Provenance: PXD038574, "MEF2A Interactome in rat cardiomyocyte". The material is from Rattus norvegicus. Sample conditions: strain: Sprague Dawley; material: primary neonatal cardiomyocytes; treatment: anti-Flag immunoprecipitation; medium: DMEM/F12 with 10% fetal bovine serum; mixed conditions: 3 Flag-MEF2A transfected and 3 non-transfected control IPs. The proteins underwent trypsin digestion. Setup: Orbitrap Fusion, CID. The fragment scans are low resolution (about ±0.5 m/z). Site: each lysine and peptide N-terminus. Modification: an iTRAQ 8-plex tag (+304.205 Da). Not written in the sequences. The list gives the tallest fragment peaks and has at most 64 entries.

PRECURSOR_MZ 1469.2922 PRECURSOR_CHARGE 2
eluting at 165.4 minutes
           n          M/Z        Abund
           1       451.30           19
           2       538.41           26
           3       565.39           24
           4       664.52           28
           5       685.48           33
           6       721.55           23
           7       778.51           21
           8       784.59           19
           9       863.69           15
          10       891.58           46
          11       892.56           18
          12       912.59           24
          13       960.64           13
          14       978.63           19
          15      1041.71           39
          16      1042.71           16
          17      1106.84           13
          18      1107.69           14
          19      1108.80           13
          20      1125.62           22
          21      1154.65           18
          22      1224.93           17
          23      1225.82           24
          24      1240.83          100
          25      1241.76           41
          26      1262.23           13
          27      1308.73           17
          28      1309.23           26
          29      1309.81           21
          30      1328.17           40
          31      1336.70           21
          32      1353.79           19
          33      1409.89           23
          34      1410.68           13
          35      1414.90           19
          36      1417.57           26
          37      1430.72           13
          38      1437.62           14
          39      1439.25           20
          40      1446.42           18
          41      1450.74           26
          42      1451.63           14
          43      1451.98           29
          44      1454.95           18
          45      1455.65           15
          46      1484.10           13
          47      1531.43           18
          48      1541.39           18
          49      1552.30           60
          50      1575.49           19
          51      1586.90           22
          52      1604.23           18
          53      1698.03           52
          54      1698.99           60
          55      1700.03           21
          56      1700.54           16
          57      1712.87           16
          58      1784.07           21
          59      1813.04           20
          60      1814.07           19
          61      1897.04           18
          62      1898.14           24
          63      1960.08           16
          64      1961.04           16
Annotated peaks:
mz,ion
1240.83,b9
1698.99,y12 13C
1698.03,y12
891.58,b6
1241.76,b9 13C
1041.71,y6
685.48,y3
664.52,b3
538.41,y2
1898.14,b15 13C
565.39,b2
912.59,y5
1225.82,y8
721.55,b4
1125.62,b8
778.51,b5
1784.07,b14
1336.70,y9-NH3
1813.04,y13
978.63,b7
1353.79,y9
784.59,y4
1814.07,y13 13C
451.30,y1
892.56,b6 13C
1154.65,y7
1897.04,b15
1960.08,y14
1712.87,b13
1961.04,y14 13C
1042.71,y6 13C
863.69,a6
1107.69,b8-H2O
960.64,b7-H2O
Shortlist:
1. LFVGGLSFDTNEQALEQVFSK	near certain, 99%
Modifications: only the fixed ones; Chemical formula: C120[13C]14H209N31[15N]2O40; Precursor mass error: -1.6 ppm; Share of listed intensity explained: 60%; Bond coverage: 17 of 20; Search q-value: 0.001; Precursor neutral mass: 2936.570 Da